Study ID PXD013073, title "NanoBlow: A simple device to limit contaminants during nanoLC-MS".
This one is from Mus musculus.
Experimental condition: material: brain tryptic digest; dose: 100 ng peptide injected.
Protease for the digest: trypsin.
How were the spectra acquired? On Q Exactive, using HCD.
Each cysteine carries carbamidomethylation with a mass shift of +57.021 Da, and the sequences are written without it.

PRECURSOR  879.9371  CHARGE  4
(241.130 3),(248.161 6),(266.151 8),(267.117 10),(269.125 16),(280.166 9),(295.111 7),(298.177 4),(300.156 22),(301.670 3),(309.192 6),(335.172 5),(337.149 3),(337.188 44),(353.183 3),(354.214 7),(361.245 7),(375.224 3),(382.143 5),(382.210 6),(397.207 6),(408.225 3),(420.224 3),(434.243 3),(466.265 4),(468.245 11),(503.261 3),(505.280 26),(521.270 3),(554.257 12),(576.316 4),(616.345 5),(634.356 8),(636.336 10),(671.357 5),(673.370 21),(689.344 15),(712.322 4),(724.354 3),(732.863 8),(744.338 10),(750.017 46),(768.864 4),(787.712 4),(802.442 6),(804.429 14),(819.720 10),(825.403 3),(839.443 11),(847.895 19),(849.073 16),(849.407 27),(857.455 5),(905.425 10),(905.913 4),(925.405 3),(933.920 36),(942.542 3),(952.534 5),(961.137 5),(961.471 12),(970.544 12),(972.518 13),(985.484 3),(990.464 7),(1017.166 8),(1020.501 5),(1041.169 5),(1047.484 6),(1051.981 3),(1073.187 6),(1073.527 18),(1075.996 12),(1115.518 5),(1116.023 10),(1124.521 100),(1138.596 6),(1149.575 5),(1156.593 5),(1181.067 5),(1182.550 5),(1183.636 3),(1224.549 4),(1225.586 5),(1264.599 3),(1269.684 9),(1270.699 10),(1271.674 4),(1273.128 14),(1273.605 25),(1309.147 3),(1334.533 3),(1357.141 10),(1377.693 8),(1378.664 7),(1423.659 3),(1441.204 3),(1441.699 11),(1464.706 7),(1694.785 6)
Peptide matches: {"DLAPAPAPAPAPSLPGNLGDGTLSCRPECSGELTK": "confident, 99%"}
PTMs: only the fixed ones
Elemental formula: C149H242N42O52S2
Precursor mass error: +4.8 ppm
Explained intensity: 67%
Bonds covered: 17 of 34
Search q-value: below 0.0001
Organism: Mus musculus
Order taken from the database: D1-A3, P6-A7, P8-A9, P10-A11, P12-S13, G19-D20, G21-T22, S24-E32, T34-K35
Peaks accounted for: y2 (248.161), y3 (361.245), y12 2+ (712.322), y13 2+ (768.864), y15 (1694.785), y15 2+ (847.895), y17 2+ (933.920), y18 2+ (990.464), y19 2+ (1047.484), y20 2+ (1075.996), y21 2+ (1124.521), y21 3+ (750.017), y22 2+ (1181.067), y22 3+ (787.712), y24 3+ (849.073), y26 2+ (1357.141), y28 2+ (1441.204), y28 3+ (961.137), y30 3+ (1017.166), y32 3+ (1073.187), b3 (300.156), b4 (397.207), b5 (468.245), b7 (636.336), b9 (804.429), b11 (972.518), b13 (1156.593), b14 (1269.684), y17-NH3 2+ (925.405), y21-H2O 2+ (1115.518), y24-NH3 2+ (1264.599), b13-H2O (1138.596), PAP internal (266.151), PGN internal (269.125), PSL-H2O internal (280.166), PSL internal (298.177), APAP internal (337.188), PAPS internal (353.183), LPGN internal (382.210), PAPAP internal (434.243), PAPSL internal (466.265), PAPAPA internal (505.280), PAPAPS internal (521.270), PGNLGD internal (554.257), y24 3+ 13C (849.407), y28 3+ 13C (961.471), y32 3+ 13C (1073.527), y21-H2O 2+ 13C (1116.023), b14 13C (1270.699), y28 2+ 13C (1441.699)